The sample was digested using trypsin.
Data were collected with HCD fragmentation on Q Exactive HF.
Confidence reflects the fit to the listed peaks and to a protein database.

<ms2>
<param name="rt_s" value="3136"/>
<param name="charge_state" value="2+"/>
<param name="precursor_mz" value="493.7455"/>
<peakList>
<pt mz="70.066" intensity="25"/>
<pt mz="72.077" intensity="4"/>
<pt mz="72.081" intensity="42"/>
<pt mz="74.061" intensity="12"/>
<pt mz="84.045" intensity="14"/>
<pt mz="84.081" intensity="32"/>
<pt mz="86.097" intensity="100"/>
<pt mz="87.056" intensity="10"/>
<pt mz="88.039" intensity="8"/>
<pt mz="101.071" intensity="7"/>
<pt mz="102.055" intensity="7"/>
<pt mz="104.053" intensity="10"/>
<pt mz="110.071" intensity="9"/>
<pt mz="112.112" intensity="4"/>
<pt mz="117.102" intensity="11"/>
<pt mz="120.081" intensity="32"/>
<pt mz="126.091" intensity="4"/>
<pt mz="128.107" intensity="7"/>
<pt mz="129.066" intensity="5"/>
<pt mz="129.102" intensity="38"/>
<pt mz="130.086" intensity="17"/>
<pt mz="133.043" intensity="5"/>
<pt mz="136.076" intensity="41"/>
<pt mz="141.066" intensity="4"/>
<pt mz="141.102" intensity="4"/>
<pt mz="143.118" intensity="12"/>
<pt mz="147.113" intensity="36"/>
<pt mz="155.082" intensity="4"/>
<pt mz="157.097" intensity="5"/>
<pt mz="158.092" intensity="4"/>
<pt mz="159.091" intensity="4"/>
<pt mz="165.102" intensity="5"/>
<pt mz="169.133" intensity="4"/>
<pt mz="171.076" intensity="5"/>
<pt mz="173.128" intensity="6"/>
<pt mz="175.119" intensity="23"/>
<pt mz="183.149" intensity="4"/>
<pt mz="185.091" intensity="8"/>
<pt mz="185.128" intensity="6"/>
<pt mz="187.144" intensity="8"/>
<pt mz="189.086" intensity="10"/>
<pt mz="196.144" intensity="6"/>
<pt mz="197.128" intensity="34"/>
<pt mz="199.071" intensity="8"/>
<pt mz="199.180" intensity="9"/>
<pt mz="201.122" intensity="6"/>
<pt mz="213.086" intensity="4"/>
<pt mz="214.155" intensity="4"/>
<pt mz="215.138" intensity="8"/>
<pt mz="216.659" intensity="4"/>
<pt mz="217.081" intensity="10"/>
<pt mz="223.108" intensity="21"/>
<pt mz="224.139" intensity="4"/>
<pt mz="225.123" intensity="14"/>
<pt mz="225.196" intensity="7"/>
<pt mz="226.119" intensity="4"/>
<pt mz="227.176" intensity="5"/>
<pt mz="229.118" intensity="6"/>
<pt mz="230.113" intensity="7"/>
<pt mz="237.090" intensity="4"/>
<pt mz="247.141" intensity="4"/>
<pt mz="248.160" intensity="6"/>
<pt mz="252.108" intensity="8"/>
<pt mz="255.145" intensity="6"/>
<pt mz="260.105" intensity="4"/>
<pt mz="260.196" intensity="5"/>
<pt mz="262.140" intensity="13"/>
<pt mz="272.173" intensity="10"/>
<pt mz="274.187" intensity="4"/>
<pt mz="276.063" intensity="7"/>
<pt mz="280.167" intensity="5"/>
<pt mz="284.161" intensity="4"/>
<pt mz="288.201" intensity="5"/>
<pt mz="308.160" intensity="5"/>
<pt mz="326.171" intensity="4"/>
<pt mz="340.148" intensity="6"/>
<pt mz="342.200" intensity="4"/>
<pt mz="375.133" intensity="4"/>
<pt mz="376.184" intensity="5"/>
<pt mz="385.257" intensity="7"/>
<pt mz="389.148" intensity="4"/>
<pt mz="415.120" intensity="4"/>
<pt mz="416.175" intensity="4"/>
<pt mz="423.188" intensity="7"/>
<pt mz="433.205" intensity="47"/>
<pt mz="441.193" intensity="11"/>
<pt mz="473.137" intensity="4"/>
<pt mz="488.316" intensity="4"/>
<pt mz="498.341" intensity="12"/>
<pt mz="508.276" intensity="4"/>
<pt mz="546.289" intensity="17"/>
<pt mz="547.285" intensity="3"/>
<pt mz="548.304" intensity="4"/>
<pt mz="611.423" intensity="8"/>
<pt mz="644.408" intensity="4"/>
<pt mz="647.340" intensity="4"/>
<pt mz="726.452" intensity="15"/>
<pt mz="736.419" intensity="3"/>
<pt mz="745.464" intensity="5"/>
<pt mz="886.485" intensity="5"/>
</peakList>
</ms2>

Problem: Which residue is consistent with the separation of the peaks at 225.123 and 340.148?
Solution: Here the gap is 115.025, a match for aspartate (D) with its residue mass of 115.027.

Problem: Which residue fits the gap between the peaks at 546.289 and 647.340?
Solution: The peaks are 101.051 apart, matching threonine (T) with residue mass 101.048.

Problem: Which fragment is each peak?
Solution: y1 +K (147.11); y2 +D (262.14); y3 +N (376.18); y4 +G (433.21); y5 +L (546.29); y6 +T (647.34); b2 +(pyro)-QL (225.12); b3 +D (340.15); b4 +T (441.19); y1-H2O (129.10); y1-NH3 (130.09); y4-NH3 (416.18); b4-H2O (423.19); a1 (84.05); a2 (197.13); imm. T (74.06); imm. K-NH3 (84.08); imm. L/I (86.10); imm. N (87.06); imm. D (88.04); imm. Q (101.07)

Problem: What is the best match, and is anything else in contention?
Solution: (pyro)-QLDTLGNDK
Conf.: 99%

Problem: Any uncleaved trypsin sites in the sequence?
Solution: Missed cleavages: none.